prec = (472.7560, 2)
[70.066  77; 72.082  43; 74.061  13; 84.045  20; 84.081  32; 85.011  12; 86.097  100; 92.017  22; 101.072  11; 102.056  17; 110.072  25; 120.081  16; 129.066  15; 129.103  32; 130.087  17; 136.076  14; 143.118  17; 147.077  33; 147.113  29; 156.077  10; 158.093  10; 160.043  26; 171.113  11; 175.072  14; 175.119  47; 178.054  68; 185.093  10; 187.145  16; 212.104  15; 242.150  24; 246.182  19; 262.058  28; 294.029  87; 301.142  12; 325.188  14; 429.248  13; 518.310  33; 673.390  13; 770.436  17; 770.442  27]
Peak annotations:
immonium P: 70.066
immonium V: 72.082
immonium E-H2O: 84.045
immonium K-NH3: 84.081
immonium L/I: 86.097
immonium E: 102.056
y1-H2O: 129.103
y1-NH3: 130.087
a2: 147.077
y1: 147.113
b2: 175.072
y2: 246.182
internal-PNL: 325.188
y6: 673.390
y7: 770.442
Best match: SSPNLAEVK - more likely than not, 80%
Neutral mass: 943.497 Da

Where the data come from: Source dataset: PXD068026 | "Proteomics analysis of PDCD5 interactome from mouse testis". Sample origin: Mus musculus. PDCD5 immunoprecipitation from testis; SDS-PAGE, in-gel reduction, alkylation and trypsin digestion; C18 StageTip cleanup; nano-LC on 25 cm C18 column, 30 min gradient; Q Exactive Plus, HCD, data-dependent acquisition. Sample details: material: testis; genotype: wild type; extract: PDCD5 immunoprecipitate. Digested with trypsin. MS/MS acquired on Q Exactive Plus. The peak lists were processed by MaxQuant, which moves fragments of known charge to their 1+ m/z.